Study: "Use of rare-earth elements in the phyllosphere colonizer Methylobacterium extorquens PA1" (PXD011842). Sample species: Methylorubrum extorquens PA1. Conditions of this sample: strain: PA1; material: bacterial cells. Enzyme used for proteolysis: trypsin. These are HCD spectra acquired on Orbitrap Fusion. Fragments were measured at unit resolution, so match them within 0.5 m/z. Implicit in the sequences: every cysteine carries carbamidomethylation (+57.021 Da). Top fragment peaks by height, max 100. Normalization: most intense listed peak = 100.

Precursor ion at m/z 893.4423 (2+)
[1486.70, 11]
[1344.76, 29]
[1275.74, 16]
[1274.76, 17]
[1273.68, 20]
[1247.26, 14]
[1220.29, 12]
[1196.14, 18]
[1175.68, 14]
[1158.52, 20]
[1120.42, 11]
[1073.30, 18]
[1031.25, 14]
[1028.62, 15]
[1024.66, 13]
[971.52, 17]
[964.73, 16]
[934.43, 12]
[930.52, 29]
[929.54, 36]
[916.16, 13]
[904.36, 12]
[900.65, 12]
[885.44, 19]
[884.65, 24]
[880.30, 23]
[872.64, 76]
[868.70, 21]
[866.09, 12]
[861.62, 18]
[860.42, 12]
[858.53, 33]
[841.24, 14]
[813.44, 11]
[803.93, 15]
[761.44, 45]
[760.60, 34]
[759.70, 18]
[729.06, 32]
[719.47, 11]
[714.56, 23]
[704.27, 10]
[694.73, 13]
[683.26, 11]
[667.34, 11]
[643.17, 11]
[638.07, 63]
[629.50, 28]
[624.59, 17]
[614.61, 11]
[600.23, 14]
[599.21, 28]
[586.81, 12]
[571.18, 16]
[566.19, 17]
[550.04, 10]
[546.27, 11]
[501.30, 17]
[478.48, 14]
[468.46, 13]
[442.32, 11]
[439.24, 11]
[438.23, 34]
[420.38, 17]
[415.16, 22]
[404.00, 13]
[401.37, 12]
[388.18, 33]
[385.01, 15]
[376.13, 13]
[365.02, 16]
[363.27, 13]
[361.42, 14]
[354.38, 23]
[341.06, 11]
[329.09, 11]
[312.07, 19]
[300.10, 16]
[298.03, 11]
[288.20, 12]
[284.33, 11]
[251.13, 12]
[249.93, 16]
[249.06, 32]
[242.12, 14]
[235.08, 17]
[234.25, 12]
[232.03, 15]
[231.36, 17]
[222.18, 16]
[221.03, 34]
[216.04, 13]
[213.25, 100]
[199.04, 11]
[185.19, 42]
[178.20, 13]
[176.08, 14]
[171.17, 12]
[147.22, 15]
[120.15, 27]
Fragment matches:
y1 +K	147.22
y4 +GAY	438.23
y5 +Q	566.19
y7 +EY	858.53
y8 +A	929.54
y9 +V	1028.62
b2 +VL	213.25
b6	629.50
y3-H2O	363.27
y4-H2O	420.38
a2	185.19
a3	284.33
y13-H2O^2 or y6	729.06
p-H2O^2	884.65
y4 M+1	439.24
Putative peptide: VLVMGEEVAEYQGAYK - secure, 99%
Modified residues: none; Molecular formula: C80H124N18O26S; Theoretical neutral mass: 1784.8655 Da